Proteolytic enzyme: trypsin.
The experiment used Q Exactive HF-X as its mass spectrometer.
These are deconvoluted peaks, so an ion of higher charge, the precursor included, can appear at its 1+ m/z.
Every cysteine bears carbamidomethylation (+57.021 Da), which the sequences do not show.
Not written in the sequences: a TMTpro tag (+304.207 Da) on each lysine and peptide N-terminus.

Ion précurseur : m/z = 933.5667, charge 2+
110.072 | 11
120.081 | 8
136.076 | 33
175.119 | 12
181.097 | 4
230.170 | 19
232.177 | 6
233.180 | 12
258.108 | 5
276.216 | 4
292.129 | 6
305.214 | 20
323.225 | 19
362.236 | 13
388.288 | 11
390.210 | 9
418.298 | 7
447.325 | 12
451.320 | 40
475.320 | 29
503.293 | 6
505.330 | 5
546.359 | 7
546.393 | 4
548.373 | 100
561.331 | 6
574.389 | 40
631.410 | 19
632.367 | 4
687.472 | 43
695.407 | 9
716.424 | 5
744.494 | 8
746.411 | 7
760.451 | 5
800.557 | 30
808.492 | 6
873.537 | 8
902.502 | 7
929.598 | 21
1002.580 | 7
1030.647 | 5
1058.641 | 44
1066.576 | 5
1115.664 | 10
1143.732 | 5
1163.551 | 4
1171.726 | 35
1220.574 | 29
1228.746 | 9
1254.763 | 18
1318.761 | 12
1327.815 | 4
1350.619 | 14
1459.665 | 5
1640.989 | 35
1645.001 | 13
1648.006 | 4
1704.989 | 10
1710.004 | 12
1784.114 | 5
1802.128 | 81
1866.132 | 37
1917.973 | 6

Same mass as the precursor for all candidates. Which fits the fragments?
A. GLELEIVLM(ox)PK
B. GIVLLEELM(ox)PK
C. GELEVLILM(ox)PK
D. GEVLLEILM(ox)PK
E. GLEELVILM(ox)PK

Choice B (GIVLLEELM(ox)PK). Matched b and y ions per candidate: 9 for A, 14 for B, 8 for C, 8 for D and 9 for E.

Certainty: firm, 99%
Peak identities:
mz,ion
548.373,y2
1058.641,b7
687.472,b4
574.389,b3
451.320,y1
1866.132,parent
1171.726,b8
800.557,b5
475.320,b2
929.598,b6
305.214,whole tag
631.410,y3-64
1254.763,b9-64
362.236,b1
1318.761,b9
447.325,a2
1115.664,y7-64
695.407,y3
1228.746,y8-64
873.537,y5-64
744.494,y4-64
1002.580,y6-64
808.492,y4
1143.732,a8
1066.576,y6
1030.647,a7
1327.815,y9-64
546.393,a3